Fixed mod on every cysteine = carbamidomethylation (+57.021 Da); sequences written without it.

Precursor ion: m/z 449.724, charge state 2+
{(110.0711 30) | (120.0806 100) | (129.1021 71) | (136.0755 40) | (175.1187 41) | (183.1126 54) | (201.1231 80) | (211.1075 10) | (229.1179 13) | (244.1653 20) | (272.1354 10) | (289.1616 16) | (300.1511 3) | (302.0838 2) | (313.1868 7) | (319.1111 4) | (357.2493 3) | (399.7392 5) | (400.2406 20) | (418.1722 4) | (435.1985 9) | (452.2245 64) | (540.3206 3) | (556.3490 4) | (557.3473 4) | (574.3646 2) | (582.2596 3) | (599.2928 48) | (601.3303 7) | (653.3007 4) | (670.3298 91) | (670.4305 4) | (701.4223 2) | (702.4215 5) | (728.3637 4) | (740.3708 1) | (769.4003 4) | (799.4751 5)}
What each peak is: imm F at 120.08; imm Y at 136.08; y1 at 175.12; a2 at 201.12; b2-18 at 211.11; b2 at 229.12; y2-17 at 272.14; y2 at 289.16; b3 at 300.15; y3-17 at 435.20; y3 at 452.22; y4 at 599.29; y5-17 at 653.30; y5 at 670.33; y6 at 769.40
Assignment: EVAFYNR (very strong, 99%)
Modifications: none | Molecular formula: C41H59N11O12 | Theoretical neutral mass: 897.4345 Da | Bond coverage: 6 of 6 | Residues the ladder does not order: none

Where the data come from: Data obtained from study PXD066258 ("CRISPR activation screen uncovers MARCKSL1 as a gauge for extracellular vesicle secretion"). The sample material stems from Homo sapiens. The proteins underwent trypsin digestion. Fragmentation used: HCD.